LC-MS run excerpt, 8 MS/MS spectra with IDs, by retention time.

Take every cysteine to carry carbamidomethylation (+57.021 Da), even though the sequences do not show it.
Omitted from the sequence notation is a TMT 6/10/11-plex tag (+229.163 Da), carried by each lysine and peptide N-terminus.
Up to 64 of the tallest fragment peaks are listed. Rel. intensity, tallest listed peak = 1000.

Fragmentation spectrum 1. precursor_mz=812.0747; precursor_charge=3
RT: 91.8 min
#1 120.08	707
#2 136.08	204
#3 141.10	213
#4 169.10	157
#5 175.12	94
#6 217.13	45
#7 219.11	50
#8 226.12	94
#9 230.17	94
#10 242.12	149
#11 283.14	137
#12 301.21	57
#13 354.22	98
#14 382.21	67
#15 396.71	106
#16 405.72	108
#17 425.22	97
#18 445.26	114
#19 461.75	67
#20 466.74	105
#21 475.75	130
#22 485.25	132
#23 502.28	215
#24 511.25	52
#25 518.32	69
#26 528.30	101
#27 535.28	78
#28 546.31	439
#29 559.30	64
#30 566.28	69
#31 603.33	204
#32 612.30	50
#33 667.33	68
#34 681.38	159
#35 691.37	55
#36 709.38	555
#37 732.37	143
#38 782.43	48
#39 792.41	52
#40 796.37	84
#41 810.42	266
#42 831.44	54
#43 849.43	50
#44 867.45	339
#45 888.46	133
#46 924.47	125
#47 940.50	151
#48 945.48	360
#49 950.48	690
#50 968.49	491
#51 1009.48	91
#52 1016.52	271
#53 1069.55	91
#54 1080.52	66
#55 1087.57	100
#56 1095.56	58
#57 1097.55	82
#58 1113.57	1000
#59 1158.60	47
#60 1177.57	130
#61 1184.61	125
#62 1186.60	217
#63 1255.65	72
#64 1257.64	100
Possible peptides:
1) AGSTYTGTFAAPAGGVETPFM(ox)R: 99%
Annotation:
#1 120.08	707 [imm. F]
#2 136.08	204 [imm. Y]
#3 141.10	213 [AP-CO internal]
#4 169.10	157 [AP internal]
#5 175.12	94 [y1+]
#6 217.13	45 [?]
#7 219.11	50 [FA internal]
#8 226.12	94 [PAG internal]
#9 230.17	94 [whole tag]
#10 242.12	149 [?]
#11 283.14	137 [PAGG internal]
#12 301.21	57 [b1+]
#13 354.22	98 [?]
#14 382.21	67 [PAGGV internal]
#15 396.71	106 [?]
#16 405.72	108 [?]
#17 425.22	97 [?]
#18 445.26	114 [b3+]
#19 461.75	67 [?]
#20 466.74	105 [?]
#21 475.75	130 [?]
#22 485.25	132 [?]
#23 502.28	215 [y4-CH4SO+]
#24 511.25	52 [PAGGVE internal]
#25 518.32	69 [a4+]
#26 528.30	101 [b4-H2O+]
#27 535.28	78 [?]
#28 546.31	439 [b4+]
#29 559.30	64 [?]
#30 566.28	69 [y4+]
#31 603.33	204 [y5-CH4SO+]
#32 612.30	50 [?]
#33 667.33	68 [y5+]
#34 681.38	159 [a5+]
#35 691.37	55 [b5-H2O+]
#36 709.38	555 [b5+]
#37 732.37	143 [y6-CH4SO+]
#38 782.43	48 [a6+]
#39 792.41	52 [b6-H2O+]
#40 796.37	84 [y6+]
#41 810.42	266 [b6+]
#42 831.44	54 [y7-CH4SO+]
#43 849.43	50 [b7-H2O+]
#44 867.45	339 [b7+]
#45 888.46	133 [y8-CH4SO+]
#46 924.47	125 [?]
#47 940.50	151 [a8+]
#48 945.48	360 [y9-CH4SO+]
#49 950.48	690 [b8-H2O+]
#50 968.49	491 [b8+]
#51 1009.48	91 [y9+]
#52 1016.52	271 [y10-CH4SO+]
#53 1069.55	91 [?]
#54 1080.52	66 [y10+]
#55 1087.57	100 [?]
#56 1095.56	58 [?]
#57 1097.55	82 [b9-H2O+]
#58 1113.57	1000 [y11-CH4SO+]
#59 1158.60	47 [a10+]
#60 1177.57	130 [y11+]
#61 1184.61	125 [y12-CH4SO+]
#62 1186.60	217 [b10+]
#63 1255.65	72 [y13-CH4SO+]
#64 1257.64	100 [b11+]

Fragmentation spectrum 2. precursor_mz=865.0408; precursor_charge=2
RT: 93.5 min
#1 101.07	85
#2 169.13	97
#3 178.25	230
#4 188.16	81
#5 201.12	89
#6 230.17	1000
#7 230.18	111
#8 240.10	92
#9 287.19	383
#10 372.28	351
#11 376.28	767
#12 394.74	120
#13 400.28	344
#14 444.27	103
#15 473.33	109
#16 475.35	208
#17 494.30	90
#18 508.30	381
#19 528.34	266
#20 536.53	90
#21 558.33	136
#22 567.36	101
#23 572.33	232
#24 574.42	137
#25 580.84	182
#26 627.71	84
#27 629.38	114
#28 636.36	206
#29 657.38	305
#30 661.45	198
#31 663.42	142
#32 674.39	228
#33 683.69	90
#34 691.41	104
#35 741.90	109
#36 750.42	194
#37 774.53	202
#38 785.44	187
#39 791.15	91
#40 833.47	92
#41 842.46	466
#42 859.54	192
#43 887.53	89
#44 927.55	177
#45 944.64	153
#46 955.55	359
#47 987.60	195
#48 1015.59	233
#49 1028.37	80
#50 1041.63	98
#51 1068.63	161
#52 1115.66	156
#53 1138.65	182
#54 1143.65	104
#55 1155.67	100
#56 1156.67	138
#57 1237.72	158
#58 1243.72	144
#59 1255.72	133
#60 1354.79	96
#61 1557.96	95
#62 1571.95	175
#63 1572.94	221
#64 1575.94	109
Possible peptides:
1) GIQEQGIISVVK: 99%
Annotation:
#1 101.07	85 [imm. Q]
#2 169.13	97 [?]
#3 178.25	230 [?]
#4 188.16	81 [?]
#5 201.12	89 [IS internal]
#6 230.17	1000 [whole tag]
#7 230.18	111 [?]
#8 240.10	92 [?]
#9 287.19	383 [b1+]
#10 372.28	351 [a2+]
#11 376.28	767 [y1+]
#12 394.74	120 [?]
#13 400.28	344 [b2+]
#14 444.27	103 [?]
#15 473.33	109 [?]
#16 475.35	208 [y2+]
#17 494.30	90 [?]
#18 508.30	381 [?]
#19 528.34	266 [b3+]
#20 536.53	90 [?]
#21 558.33	136 [?]
#22 567.36	101 [?]
#23 572.33	232 [?]
#24 574.42	137 [y3+]
#25 580.84	182 [?]
#26 627.71	84 [?]
#27 629.38	114 [a4+]
#28 636.36	206 [?]
#29 657.38	305 [b4+]
#30 661.45	198 [y4+]
#31 663.42	142 [?]
#32 674.39	228 [?]
#33 683.69	90 [?]
#34 691.41	104 [?]
#35 741.90	109 [?]
#36 750.42	194 [?]
#37 774.53	202 [y5+]
#38 785.44	187 [b5+]
#39 791.15	91 [?]
#40 833.47	92 [?]
#41 842.46	466 [b6+]
#42 859.54	192 [?]
#43 887.53	89 [?]
#44 927.55	177 [a7+]
#45 944.64	153 [y7+]
#46 955.55	359 [b7+]
#47 987.60	195 [?]
#48 1015.59	233 [?]
#49 1028.37	80 [?]
#50 1041.63	98 [?]
#51 1068.63	161 [b8+]
#52 1115.66	156 [?]
#53 1138.65	182 [?]
#54 1143.65	104 [?]
#55 1155.67	100 [b9+]
#56 1156.67	138 [b9+ isotope]
#57 1237.72	158 [?]
#58 1243.72	144 [?]
#59 1255.72	133 [?]
#60 1354.79	96 [?]
#61 1557.96	95 [?]
#62 1571.95	175 [?]
#63 1572.94	221 [?]
#64 1575.94	109 [?]

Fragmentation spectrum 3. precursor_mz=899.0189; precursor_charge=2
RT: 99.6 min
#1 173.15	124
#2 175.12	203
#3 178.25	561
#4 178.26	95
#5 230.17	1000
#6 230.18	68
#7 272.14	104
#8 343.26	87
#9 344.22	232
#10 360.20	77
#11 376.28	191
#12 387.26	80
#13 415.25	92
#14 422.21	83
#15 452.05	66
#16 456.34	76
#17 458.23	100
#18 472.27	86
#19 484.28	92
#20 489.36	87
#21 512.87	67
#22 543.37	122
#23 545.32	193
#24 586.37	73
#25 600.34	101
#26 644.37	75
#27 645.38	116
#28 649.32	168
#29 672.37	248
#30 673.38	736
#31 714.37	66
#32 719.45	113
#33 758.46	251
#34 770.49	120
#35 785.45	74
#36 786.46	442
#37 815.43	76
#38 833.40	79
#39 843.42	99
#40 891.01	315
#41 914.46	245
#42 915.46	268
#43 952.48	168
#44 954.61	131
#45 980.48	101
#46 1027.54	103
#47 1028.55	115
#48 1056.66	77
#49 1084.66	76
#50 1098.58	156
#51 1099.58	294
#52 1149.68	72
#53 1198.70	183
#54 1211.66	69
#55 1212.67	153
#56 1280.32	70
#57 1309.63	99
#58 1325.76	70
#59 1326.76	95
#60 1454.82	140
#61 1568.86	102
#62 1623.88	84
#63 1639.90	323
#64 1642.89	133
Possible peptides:
1) NQQNEAIAILLANR: 99%
Annotation:
#1 173.15	124 [?]
#2 175.12	203 [y1+]
#3 178.25	561 [?]
#4 178.26	95 [?]
#5 230.17	1000 [whole tag]
#6 230.18	68 [?]
#7 272.14	104 [y2-NH3+]
#8 343.26	87 [?]
#9 344.22	232 [b1+]
#10 360.20	77 [y3+]
#11 376.28	191 [?]
#12 387.26	80 [?]
#13 415.25	92 [?]
#14 422.21	83 [?]
#15 452.05	66 [?]
#16 456.34	76 [?]
#17 458.23	100 [?]
#18 472.27	86 [b2+]
#19 484.28	92 [?]
#20 489.36	87 [?]
#21 512.87	67 [?]
#22 543.37	122 [?]
#23 545.32	193 [?]
#24 586.37	73 [y5+]
#25 600.34	101 [b3+]
#26 644.37	75 [?]
#27 645.38	116 [?]
#28 649.32	168 [?]
#29 672.37	248 [?]
#30 673.38	736 [?]
#31 714.37	66 [b4+]
#32 719.45	113 [?]
#33 758.46	251 [?]
#34 770.49	120 [y7+]
#35 785.45	74 [?]
#36 786.46	442 [?]
#37 815.43	76 [a5+]
#38 833.40	79 [?]
#39 843.42	99 [b5+]
#40 891.01	315 [?]
#41 914.46	245 [b6+]
#42 915.46	268 [b6+ isotope]
#43 952.48	168 [?]
#44 954.61	131 [y9+]
#45 980.48	101 [?]
#46 1027.54	103 [b7+]
#47 1028.55	115 [b7+ isotope]
#48 1056.66	77 [?]
#49 1084.66	76 [?]
#50 1098.58	156 [b8+]
#51 1099.58	294 [?]
#52 1149.68	72 [?]
#53 1198.70	183 [?]
#54 1211.66	69 [b9+]
#55 1212.67	153 [?]
#56 1280.32	70 [?]
#57 1309.63	99 [?]
#58 1325.76	70 [y12+]
#59 1326.76	95 [y12+ isotope]
#60 1454.82	140 [?]
#61 1568.86	102 [?]
#62 1623.88	84 [?]
#63 1639.90	323 [?]
#64 1642.89	133 [?]

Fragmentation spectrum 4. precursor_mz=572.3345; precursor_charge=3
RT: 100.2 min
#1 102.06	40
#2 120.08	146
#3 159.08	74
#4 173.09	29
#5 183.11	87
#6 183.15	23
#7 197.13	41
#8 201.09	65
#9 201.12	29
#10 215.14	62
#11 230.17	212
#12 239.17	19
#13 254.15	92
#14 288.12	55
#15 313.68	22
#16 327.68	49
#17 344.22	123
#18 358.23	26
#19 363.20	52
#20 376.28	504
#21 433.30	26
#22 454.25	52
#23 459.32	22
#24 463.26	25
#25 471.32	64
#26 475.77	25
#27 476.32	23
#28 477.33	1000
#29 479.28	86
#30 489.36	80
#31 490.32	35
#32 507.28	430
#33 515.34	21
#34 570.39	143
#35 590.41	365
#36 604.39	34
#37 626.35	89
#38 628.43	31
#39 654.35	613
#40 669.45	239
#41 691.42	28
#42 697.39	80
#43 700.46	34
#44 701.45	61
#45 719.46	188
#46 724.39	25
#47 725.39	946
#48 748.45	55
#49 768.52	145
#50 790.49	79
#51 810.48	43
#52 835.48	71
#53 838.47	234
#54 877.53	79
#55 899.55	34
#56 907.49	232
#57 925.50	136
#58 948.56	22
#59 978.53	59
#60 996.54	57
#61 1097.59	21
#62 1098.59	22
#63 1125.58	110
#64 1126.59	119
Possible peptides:
1) NYFALSAEITK: 99%
Annotation:
#1 102.06	40 [imm. E]
#2 120.08	146 [imm. F]
#3 159.08	74 [SA internal]
#4 173.09	29 [AE-CO internal]
#5 183.11	87 [LS-H2O internal]
#6 183.15	23 [?]
#7 197.13	41 [IT-H2O internal]
#8 201.09	65 [AE internal]
#9 201.12	29 [LS internal]
#10 215.14	62 [IT internal]
#11 230.17	212 [whole tag]
#12 239.17	19 [y2++]
#13 254.15	92 [?]
#14 288.12	55 [SAE internal]
#15 313.68	22 [?]
#16 327.68	49 [?]
#17 344.22	123 [b1+]
#18 358.23	26 [?]
#19 363.20	52 [?]
#20 376.28	504 [y1+]
#21 433.30	26 [?]
#22 454.25	52 [?]
#23 459.32	22 [y2-H2O+]
#24 463.26	25 [?]
#25 471.32	64 [?]
#26 475.77	25 [?]
#27 476.32	23 [?]
#28 477.33	1000 [y2+]
#29 479.28	86 [a2+]
#30 489.36	80 [?]
#31 490.32	35 [?]
#32 507.28	430 [b2+]
#33 515.34	21 [?]
#34 570.39	143 [?]
#35 590.41	365 [y3+]
#36 604.39	34 [?]
#37 626.35	89 [a3+]
#38 628.43	31 [?]
#39 654.35	613 [b3+]
#40 669.45	239 [?]
#41 691.42	28 [?]
#42 697.39	80 [a4+]
#43 700.46	34 [?]
#44 701.45	61 [y4-H2O+]
#45 719.46	188 [y4+]
#46 724.39	25 [?]
#47 725.39	946 [b4+]
#48 748.45	55 [?]
#49 768.52	145 [?]
#50 790.49	79 [y5+]
#51 810.48	43 [a5+]
#52 835.48	71 [?]
#53 838.47	234 [b5+]
#54 877.53	79 [y6+]
#55 899.55	34 [?]
#56 907.49	232 [b6-H2O+]
#57 925.50	136 [b6+]
#58 948.56	22 [?]
#59 978.53	59 [b7-H2O+]
#60 996.54	57 [b7+]
#61 1097.59	21 [a8+]
#62 1098.59	22 [a8+ isotope]
#63 1125.58	110 [b8+]
#64 1126.59	119 [b8+ isotope]
Likely also present: QIVVVLSGSDIK, charge 3, m/z 572.70; its peaks: b2+ 471.32, y2+ 489.36, b3+ 570.39, y3+ 604.39, b4+ 669.45, y4+ 691.42, y5+ 748.45, b5+ 768.52, y6+ 835.48, y7+ 948.56

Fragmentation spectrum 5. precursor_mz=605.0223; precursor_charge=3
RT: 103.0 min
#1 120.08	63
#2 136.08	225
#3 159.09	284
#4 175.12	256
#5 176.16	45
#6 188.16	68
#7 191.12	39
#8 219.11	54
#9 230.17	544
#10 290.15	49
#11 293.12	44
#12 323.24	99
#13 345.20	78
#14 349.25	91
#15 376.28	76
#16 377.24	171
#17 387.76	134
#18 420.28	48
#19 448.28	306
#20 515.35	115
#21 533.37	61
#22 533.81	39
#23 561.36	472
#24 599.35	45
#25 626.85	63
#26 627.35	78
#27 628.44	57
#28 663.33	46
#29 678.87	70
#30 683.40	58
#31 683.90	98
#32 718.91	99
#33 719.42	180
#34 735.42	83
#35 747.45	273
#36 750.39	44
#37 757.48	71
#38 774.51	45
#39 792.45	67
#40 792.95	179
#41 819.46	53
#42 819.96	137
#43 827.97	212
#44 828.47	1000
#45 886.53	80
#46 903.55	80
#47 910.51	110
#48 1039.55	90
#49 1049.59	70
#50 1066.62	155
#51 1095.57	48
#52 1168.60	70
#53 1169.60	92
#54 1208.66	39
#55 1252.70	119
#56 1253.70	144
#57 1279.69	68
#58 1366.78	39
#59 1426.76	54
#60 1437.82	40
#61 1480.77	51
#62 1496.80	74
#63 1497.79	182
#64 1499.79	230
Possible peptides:
1) FALWYEEIKR: 99%
Annotation:
#1 120.08	63 [imm. F]
#2 136.08	225 [imm. Y]
#3 159.09	284 [imm. W]
#4 175.12	256 [y1+]
#5 176.16	45 [?]
#6 188.16	68 [?]
#7 191.12	39 [?]
#8 219.11	54 [?]
#9 230.17	544 [whole tag]
#10 290.15	49 [?]
#11 293.12	44 [YE internal]
#12 323.24	99 [y3++]
#13 345.20	78 [?]
#14 349.25	91 [a1+]
#15 376.28	76 [?]
#16 377.24	171 [b1+]
#17 387.76	134 [y4++]
#18 420.28	48 [a2+]
#19 448.28	306 [b2+]
#20 515.35	115 [y2-NH3+]
#21 533.37	61 [a3+]
#22 533.81	39 [y6++]
#23 561.36	472 [b3+]
#24 599.35	45 [precursor-NH3+++]
#25 626.85	63 [y7++]
#26 627.35	78 [y7++ isotope]
#27 628.44	57 [y3-NH3+]
#28 663.33	46 [?]
#29 678.87	70 [?]
#30 683.40	58 [y8++]
#31 683.90	98 [?]
#32 718.91	99 [y9++]
#33 719.42	180 [?]
#34 735.42	83 [?]
#35 747.45	273 [b4+]
#36 750.39	44 [?]
#37 757.48	71 [y4-NH3+]
#38 774.51	45 [y4+]
#39 792.45	67 [?]
#40 792.95	179 [?]
#41 819.46	53 [?]
#42 819.96	137 [?]
#43 827.97	212 [?]
#44 828.47	1000 [?]
#45 886.53	80 [y5-NH3+]
#46 903.55	80 [y5+]
#47 910.51	110 [b5+]
#48 1039.55	90 [b6+]
#49 1049.59	70 [y6-NH3+]
#50 1066.62	155 [y6+]
#51 1095.57	48 [?]
#52 1168.60	70 [b7+]
#53 1169.60	92 [b7+ isotope]
#54 1208.66	39 [?]
#55 1252.70	119 [y7+]
#56 1253.70	144 [y7+ isotope]
#57 1279.69	68 [?]
#58 1366.78	39 [?]
#59 1426.76	54 [?]
#60 1437.82	40 [?]
#61 1480.77	51 [?]
#62 1496.80	74 [?]
#63 1497.79	182 [?]
#64 1499.79	230 [?]

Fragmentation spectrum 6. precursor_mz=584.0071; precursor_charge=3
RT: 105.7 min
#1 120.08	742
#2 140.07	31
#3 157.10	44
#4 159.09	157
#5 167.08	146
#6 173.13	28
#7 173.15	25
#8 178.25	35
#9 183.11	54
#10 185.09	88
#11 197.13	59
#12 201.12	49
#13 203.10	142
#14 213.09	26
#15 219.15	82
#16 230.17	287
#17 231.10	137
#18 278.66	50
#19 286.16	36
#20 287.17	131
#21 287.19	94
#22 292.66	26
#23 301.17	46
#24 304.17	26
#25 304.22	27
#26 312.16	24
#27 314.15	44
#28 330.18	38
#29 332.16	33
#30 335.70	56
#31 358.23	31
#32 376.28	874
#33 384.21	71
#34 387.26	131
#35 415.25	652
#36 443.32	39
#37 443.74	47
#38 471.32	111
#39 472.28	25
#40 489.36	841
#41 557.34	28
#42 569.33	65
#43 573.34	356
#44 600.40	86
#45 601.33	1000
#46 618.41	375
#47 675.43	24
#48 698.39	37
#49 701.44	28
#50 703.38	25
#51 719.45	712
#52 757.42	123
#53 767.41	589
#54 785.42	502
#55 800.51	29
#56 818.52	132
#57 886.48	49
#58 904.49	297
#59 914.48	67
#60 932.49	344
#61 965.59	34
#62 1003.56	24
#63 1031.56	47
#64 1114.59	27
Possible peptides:
1) GQWPSFVTEIK: 99%
Annotation:
#1 120.08	742 [imm. F]
#2 140.07	31 [?]
#3 157.10	44 [PS-CO internal]
#4 159.09	157 [imm. W]
#5 167.08	146 [PS-H2O internal]
#6 173.13	28 [VT-CO internal]
#7 173.15	25 [?]
#8 178.25	35 [?]
#9 183.11	54 [VT-H2O internal]
#10 185.09	88 [PS internal]
#11 197.13	59 [?]
#12 201.12	49 [VT internal]
#13 203.10	142 [TE-CO internal]
#14 213.09	26 [TE-H2O internal]
#15 219.15	82 [?]
#16 230.17	287 [whole tag]
#17 231.10	137 [TE internal]
#18 278.66	50 [?]
#19 286.16	36 [?]
#20 287.17	131 [?]
#21 287.19	94 [b1+]
#22 292.66	26 [?]
#23 301.17	46 [?]
#24 304.17	26 [?]
#25 304.22	27 [?]
#26 312.16	24 [?]
#27 314.15	44 [PSF-H2O internal]
#28 330.18	38 [?]
#29 332.16	33 [PSF internal]
#30 335.70	56 [?]
#31 358.23	31 [?]
#32 376.28	874 [y1+]
#33 384.21	71 [?]
#34 387.26	131 [a2+]
#35 415.25	652 [b2+]
#36 443.32	39 [?]
#37 443.74	47 [?]
#38 471.32	111 [?]
#39 472.28	25 [?]
#40 489.36	841 [y2+]
#41 557.34	28 [?]
#42 569.33	65 [?]
#43 573.34	356 [a3+]
#44 600.40	86 [y3-H2O+]
#45 601.33	1000 [b3+]
#46 618.41	375 [y3+]
#47 675.43	24 [?]
#48 698.39	37 [b4+]
#49 701.44	28 [y4-H2O+]
#50 703.38	25 [?]
#51 719.45	712 [y4+]
#52 757.42	123 [a5+]
#53 767.41	589 [b5-H2O+]
#54 785.42	502 [b5+]
#55 800.51	29 [y5-H2O+]
#56 818.52	132 [y5+]
#57 886.48	49 [?]
#58 904.49	297 [a6+]
#59 914.48	67 [b6-H2O+]
#60 932.49	344 [b6+]
#61 965.59	34 [y6+]
#62 1003.56	24 [a7+]
#63 1031.56	47 [b7+]
#64 1114.59	27 [b8-H2O+]

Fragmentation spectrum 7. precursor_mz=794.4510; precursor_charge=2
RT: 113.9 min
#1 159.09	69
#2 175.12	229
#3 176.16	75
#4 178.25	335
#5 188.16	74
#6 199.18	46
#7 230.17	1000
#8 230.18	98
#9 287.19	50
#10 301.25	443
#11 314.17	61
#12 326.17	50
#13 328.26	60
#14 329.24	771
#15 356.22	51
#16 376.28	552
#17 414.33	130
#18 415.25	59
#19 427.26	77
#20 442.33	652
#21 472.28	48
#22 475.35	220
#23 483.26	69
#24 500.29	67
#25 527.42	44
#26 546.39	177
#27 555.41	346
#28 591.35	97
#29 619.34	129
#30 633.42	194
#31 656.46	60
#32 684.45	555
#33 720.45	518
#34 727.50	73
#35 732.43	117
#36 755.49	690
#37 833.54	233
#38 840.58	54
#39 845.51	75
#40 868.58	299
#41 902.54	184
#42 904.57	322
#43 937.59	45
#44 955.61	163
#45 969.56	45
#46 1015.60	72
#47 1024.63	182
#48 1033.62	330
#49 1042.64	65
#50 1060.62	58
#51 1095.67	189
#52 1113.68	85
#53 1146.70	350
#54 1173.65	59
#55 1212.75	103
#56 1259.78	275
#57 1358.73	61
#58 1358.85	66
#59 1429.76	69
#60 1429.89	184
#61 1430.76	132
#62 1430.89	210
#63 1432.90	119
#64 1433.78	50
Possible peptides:
1) GQGFILGWPLDR: 90%
Annotation:
#1 159.09	69 [imm. W]
#2 175.12	229 [y1+]
#3 176.16	75 [?]
#4 178.25	335 [?]
#5 188.16	74 [?]
#6 199.18	46 [?]
#7 230.17	1000 [whole tag]
#8 230.18	98 [?]
#9 287.19	50 [b1+]
#10 301.25	443 [?]
#11 314.17	61 [?]
#12 326.17	50 [?]
#13 328.26	60 [?]
#14 329.24	771 [?]
#15 356.22	51 [?]
#16 376.28	552 [?]
#17 414.33	130 [?]
#18 415.25	59 [b2+]
#19 427.26	77 [?]
#20 442.33	652 [?]
#21 472.28	48 [b3+]
#22 475.35	220 [?]
#23 483.26	69 [y4-NH3+]
#24 500.29	67 [y4+]
#25 527.42	44 [?]
#26 546.39	177 [?]
#27 555.41	346 [?]
#28 591.35	97 [a4+]
#29 619.34	129 [b4+]
#30 633.42	194 [?]
#31 656.46	60 [?]
#32 684.45	555 [?]
#33 720.45	518 [?]
#34 727.50	73 [?]
#35 732.43	117 [b5+]
#36 755.49	690 [?]
#37 833.54	233 [?]
#38 840.58	54 [?]
#39 845.51	75 [b6+]
#40 868.58	299 [?]
#41 902.54	184 [b7+]
#42 904.57	322 [?]
#43 937.59	45 [?]
#44 955.61	163 [?]
#45 969.56	45 [y8+]
#46 1015.60	72 [?]
#47 1024.63	182 [?]
#48 1033.62	330 [?]
#49 1042.64	65 [?]
#50 1060.62	58 [?]
#51 1095.67	189 [?]
#52 1113.68	85 [?]
#53 1146.70	350 [?]
#54 1173.65	59 [y10+]
#55 1212.75	103 [?]
#56 1259.78	275 [?]
#57 1358.73	61 [?]
#58 1358.85	66 [?]
#59 1429.76	69 [?]
#60 1429.89	184 [?]
#61 1430.76	132 [?]
#62 1430.89	210 [?]
#63 1432.90	119 [?]
#64 1433.78	50 [?]
Likely also present: VIIEAISSAVK, charge 2, m/z 794.51; its peaks: y1+ 376.28, b2+ 442.33, y2+ 475.35, y3+ 546.39, b3+ 555.41, y4+ 633.42, b4+ 684.45, y5+ 720.45, b5+ 755.49, y6+ 833.54, b6+ 868.58, y7+ 904.57, b7+ 955.61, y8+ 1033.62, b8+ 1042.64, b9+ 1113.68, y9+ 1146.70, b10+ 1212.75, y10+ 1259.78

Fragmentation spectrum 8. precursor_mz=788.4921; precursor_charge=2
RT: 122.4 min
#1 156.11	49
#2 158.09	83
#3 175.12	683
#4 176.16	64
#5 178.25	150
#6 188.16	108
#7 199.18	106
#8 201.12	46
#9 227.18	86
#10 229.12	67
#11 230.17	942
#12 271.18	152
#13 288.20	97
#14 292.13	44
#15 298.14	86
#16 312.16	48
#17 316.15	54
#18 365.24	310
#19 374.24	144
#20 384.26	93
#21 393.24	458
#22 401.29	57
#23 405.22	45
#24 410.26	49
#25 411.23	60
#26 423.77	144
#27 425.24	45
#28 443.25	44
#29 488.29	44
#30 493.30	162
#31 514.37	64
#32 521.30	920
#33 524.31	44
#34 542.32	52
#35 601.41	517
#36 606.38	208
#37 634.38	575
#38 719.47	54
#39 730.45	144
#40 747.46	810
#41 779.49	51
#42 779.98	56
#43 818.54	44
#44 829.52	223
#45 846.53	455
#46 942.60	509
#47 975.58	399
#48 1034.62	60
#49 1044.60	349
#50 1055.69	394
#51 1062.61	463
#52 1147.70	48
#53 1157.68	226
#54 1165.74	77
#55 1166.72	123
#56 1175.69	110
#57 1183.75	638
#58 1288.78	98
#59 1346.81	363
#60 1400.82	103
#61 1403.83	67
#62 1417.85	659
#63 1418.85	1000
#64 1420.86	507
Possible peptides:
1) YQILVESLLIR: 99%
Annotation:
#1 156.11	49 [?]
#2 158.09	83 [y1-NH3+]
#3 175.12	683 [y1+]
#4 176.16	64 [?]
#5 178.25	150 [?]
#6 188.16	108 [?]
#7 199.18	106 [IL-CO internal]
#8 201.12	46 [SL internal]
#9 227.18	86 [IL internal]
#10 229.12	67 [VE internal]
#11 230.17	942 [whole tag]
#12 271.18	152 [y2-NH3+]
#13 288.20	97 [y2+]
#14 292.13	44 [?]
#15 298.14	86 [VES-H2O internal]
#16 312.16	48 [?]
#17 316.15	54 [VES internal]
#18 365.24	310 [a1+]
#19 374.24	144 [?]
#20 384.26	93 [y3-NH3+]
#21 393.24	458 [b1+]
#22 401.29	57 [y3+]
#23 405.22	45 [?]
#24 410.26	49 [?]
#25 411.23	60 [?]
#26 423.77	144 [?]
#27 425.24	45 [?]
#28 443.25	44 [ESLL internal]
#29 488.29	44 [?]
#30 493.30	162 [a2+]
#31 514.37	64 [y4+]
#32 521.30	920 [b2+]
#33 524.31	44 [?]
#34 542.32	52 [?]
#35 601.41	517 [y5+]
#36 606.38	208 [a3+]
#37 634.38	575 [b3+]
#38 719.47	54 [a4+]
#39 730.45	144 [y6+]
#40 747.46	810 [b4+]
#41 779.49	51 [precursor-H2O++]
#42 779.98	56 [precursor-NH3++]
#43 818.54	44 [a5+]
#44 829.52	223 [y7+]
#45 846.53	455 [b5+]
#46 942.60	509 [y8+]
#47 975.58	399 [b6+]
#48 1034.62	60 [a7+]
#49 1044.60	349 [b7-H2O+]
#50 1055.69	394 [y9+]
#51 1062.61	463 [b7+]
#52 1147.70	48 [a8+]
#53 1157.68	226 [b8-H2O+]
#54 1165.74	77 [y10-H2O+]
#55 1166.72	123 [y10-NH3+]
#56 1175.69	110 [b8+]
#57 1183.75	638 [y10+]
#58 1288.78	98 [b9+]
#59 1346.81	363 [?]
#60 1400.82	103 [?]
#61 1403.83	67 [?]
#62 1417.85	659 [?]
#63 1418.85	1000 [?]
#64 1420.86	507 [?]

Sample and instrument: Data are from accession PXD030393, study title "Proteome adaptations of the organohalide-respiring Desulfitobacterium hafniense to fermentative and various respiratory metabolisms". Origin (species): Desulfitobacterium hafniense DCB-2. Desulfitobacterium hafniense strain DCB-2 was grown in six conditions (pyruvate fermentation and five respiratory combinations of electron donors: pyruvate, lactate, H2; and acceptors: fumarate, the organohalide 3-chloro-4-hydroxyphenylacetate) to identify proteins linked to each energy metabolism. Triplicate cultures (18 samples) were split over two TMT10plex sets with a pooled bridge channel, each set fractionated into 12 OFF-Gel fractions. Recorded for this sample: strain: DCB-2; material: cells; extract: OFF-Gel peptide fraction; fraction: 07. Enzyme: trypsin. Fragmentation was carried out by HCD, with Orbitrap Fusion Lumos as the instrument.